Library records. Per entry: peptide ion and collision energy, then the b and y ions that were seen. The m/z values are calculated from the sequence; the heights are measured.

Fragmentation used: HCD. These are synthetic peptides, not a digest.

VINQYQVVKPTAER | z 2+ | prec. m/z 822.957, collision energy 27
(716.881,9999) = y12++
(573.299,9501) = y5
(800.462,6000) = y7
(1027.589,5898) = y9
(701.394,5497) = y6
(1190.653,3798) = y10
(659.859,2500) = y11++
(845.452,2500) = b7
(455.261,1899) = b4
(618.325,1899) = b5
(746.383,1600) = b6
(773.423,1600) = y13++
(944.520,1500) = b8
(175.119,1400) = y1
(213.160,1100) = b2
(327.203,1100) = b3
(595.830,1100) = y10++
(1432.754,1100) = y12
(1318.711,1000) = y11
(1072.615,600) = b9

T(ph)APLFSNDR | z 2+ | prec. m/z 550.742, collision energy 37
(751.373,9999) = y6
(638.289,7499) = y5
(848.426,3501) = y7
(175.119,2800) = y1
(491.221,2300) = y4
(424.717,1700) = y7++
(919.463,1100) = y8
(404.189,300) = y3
(290.146,200) = y2

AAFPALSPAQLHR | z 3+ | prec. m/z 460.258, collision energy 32
(721.410,9999) = y6
(808.442,6201) = y7
(361.209,5297) = y6++
(545.312,3601) = y10++
(921.526,3401) = y8
(404.725,3100) = y7++
(425.262,2500) = y3
(553.320,2199) = y4
(312.178,1899) = y2
(992.564,1899) = y9
(143.081,1700) = b2
(175.119,1700) = y1
(624.358,1400) = y5
(461.267,1200) = y8++
(496.785,1200) = y9++
(290.150,700) = b3
(618.846,300) = y11++
(213.135,200) = y3++
(387.203,200) = b4
(156.593,100) = y2++
(277.164,100) = y4++
(312.682,100) = y5++
(458.240,100) = b5

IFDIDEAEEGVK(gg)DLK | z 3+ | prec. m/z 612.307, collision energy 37
(773.452,9999) = y6
(617.362,8900) = y4
(902.494,6298) = y7
(260.197,6201) = y2
(1102.574,5400) = y9
(376.187,5200) = b3
(147.113,5000) = y1
(1031.537,4399) = y8
(375.224,3701) = y3
(261.160,3501) = b2
(1346.643,3501) = y11
(716.430,2400) = y5
(1231.616,1999) = y10
(804.377,700) = b7
(604.298,600) = b5
(733.340,400) = b6

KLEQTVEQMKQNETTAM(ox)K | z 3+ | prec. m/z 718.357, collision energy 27
(956.443,9999) = y16++
(1012.985,7844) = y17++
(938.425,6082) = y8
(810.366,4904) = y7
(147.113,4118) = y1
(699.404,3922) = b6
(1087.545,3922) = b9
(696.323,3726) = y6
(1066.520,3532) = y9
(727.834,3335) = y12++
(827.892,3335) = y14++
(930.462,3139) = b16++
(672.353,2943) = b11++
(1215.640,2943) = b10
(294.148,2550) = y2
(729.375,2550) = b12++
(567.281,2354) = y5
(371.229,1766) = b3
(608.324,1766) = b10++
(777.369,1766) = y13++
(793.896,1766) = b13++
(242.186,1570) = b2
(533.763,1570) = y9++
(365.185,1373) = y3